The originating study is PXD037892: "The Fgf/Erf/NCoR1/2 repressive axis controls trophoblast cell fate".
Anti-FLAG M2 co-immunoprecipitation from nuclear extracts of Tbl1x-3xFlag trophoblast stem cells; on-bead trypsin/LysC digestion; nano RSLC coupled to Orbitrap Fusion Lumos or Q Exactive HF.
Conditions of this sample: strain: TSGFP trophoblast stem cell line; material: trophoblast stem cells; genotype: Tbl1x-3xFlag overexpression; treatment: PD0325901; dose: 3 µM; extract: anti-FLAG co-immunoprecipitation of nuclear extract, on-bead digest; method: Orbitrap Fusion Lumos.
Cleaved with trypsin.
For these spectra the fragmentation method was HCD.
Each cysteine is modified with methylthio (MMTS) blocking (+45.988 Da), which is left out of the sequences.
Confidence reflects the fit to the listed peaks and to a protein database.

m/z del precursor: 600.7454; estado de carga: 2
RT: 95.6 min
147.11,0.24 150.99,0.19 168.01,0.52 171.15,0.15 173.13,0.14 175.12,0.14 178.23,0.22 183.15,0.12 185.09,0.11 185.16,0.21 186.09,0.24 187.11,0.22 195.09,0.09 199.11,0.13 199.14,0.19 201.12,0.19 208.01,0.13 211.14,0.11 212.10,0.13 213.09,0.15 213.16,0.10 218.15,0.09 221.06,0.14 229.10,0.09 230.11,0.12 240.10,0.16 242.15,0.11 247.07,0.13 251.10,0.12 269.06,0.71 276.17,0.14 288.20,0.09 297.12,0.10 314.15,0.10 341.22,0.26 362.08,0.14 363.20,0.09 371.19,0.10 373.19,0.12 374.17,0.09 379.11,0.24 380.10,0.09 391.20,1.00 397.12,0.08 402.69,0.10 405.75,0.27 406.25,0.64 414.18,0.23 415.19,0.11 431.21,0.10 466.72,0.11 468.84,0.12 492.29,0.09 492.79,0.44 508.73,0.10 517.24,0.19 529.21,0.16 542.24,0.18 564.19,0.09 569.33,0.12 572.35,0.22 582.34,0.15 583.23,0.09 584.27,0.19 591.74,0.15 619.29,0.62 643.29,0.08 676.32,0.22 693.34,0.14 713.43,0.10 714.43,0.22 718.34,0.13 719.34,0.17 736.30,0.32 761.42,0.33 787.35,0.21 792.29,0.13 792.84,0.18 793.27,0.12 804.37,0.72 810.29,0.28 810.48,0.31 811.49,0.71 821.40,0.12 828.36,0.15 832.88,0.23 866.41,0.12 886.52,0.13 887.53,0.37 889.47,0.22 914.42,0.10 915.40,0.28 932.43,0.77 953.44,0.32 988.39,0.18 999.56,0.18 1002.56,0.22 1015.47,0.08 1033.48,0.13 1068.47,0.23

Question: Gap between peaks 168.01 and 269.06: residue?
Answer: Here the gap is 101.05, a match for threonine (T) with its residue mass of 101.05.

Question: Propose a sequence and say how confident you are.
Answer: KFDPMGQQTC, 0.99

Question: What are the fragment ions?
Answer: 168.01 is y1; 269.06 is y2; 397.12 is y3; 810.29 is y7; 276.17 is b2; 391.20 is b3; 619.29 is b5; 676.32 is b6; 804.37 is b7; 402.69 is b7^2+; 932.43 is b8; 466.72 is b8^2+; 1033.48 is b9; 517.24 is b9^2+; 379.11 is y3-18; 380.10 is y3-17; 564.19 is y5-18; 792.29 is y7-18; 793.27 is y7-17; 373.19 is b3-18; 374.17 is b3-17; 787.35 is b7-17; 914.42 is b8-18; 915.40 is b8-17; 1015.47 is b9-18; 508.73 is b9-17^2+; 363.20 is a3; 591.74 is precursor-18^2+; 314.15 is int. GQQ; 414.18 is int. PMGQ; 415.19 is int. GQQT; 542.24 is int. PMGQQ; 643.29 is int. PMGQQT

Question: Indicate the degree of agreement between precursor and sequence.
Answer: We calculate m/z 600.7459, so the error is -0.9 ppm.

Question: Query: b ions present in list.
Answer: b2, b3, b5, b6, b7, b8 and b9.

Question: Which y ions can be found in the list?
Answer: y1, y2, y3 and y7.